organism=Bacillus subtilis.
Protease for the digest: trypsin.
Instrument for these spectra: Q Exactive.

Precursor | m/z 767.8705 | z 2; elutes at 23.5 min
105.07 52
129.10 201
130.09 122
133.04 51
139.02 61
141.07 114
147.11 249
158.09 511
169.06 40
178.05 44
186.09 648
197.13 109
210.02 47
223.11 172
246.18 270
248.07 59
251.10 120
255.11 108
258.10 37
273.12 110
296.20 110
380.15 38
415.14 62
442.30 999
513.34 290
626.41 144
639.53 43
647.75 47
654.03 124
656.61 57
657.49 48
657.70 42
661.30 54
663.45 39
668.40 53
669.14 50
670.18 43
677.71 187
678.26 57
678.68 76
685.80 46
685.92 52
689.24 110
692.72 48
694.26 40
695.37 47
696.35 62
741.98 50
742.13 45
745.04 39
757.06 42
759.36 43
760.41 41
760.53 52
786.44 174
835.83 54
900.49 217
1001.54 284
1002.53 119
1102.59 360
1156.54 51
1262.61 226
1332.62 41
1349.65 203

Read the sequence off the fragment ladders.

The uncharged mass of the precursor at m/z 767.8705 (2+) is 1533.726 Da.

Starting from water plus a proton (19.018), the y series reads from the C-terminus:
y1 147.11: +128.09 = K
y2 246.18: +99.07 = V
y4 442.30: +196.12 = maybe P + V; order not shown
y5 513.34: +71.04 = A
y6 626.41: +113.07 = L/I
y7 786.44: +160.03 = C(+57.02)
y8 900.49: +114.05 = N
y9 1001.54: +101.05 = T
y10 1102.59: +101.05 = T
y11 1262.61: +160.02 = C(+57.02)
y12 1349.65: +87.04 = S
The last y ion falls 185.08 short of MH+, which corresponds to maybe A + N, or G + Q; order not shown

b series, reading in from the N-terminus, initial value a proton (1.007):
b2 186.09: +185.08 = maybe A + N, or G + Q; order not shown
b3 273.12: +87.03 = S

That gives <gap 185.08>SC[+57.0215]TTNC[+57.0215]LA<gap 196.12>VK; these steps do not settle the rest. Read L as L or I.

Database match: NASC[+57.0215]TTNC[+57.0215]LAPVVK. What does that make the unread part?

The gap of 185.08 is NA, calculated 185.080.
The gap of 196.12 is PV, calculated 196.121.
Its calculated mass is 1533.728 Da, and the precursor gives 1533.726.

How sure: 99%
Explained peaks: 442.30 = y(4)+, 186.09 = b(2)+, 158.09 = a(2)+, 1102.59 = y(10)+, 513.34 = y(5)+, 1001.54 = y(9)+, 246.18 = y(2)+, 147.11 = y(1)+, 1262.61 = y(11)+, 900.49 = y(8)+, 1349.65 = y(12)+, 129.10 = y(1)-H2O+, 786.44 = y(7)+, 626.41 = y(6)+, 130.09 = y(1)-NH3+, 296.20 = int(PVV), 273.12 = b(3)+, 197.13 = int(PV), 255.11 = b(3)-H2O+, 415.14 = b(4)-H2O+, 248.07 = int(SC[+57.0215]), 133.04 = Imm-C(cam), 759.36 = parent-NH3++, 1332.62 = y(12)-NH3+, 169.06 = b(2)-NH3+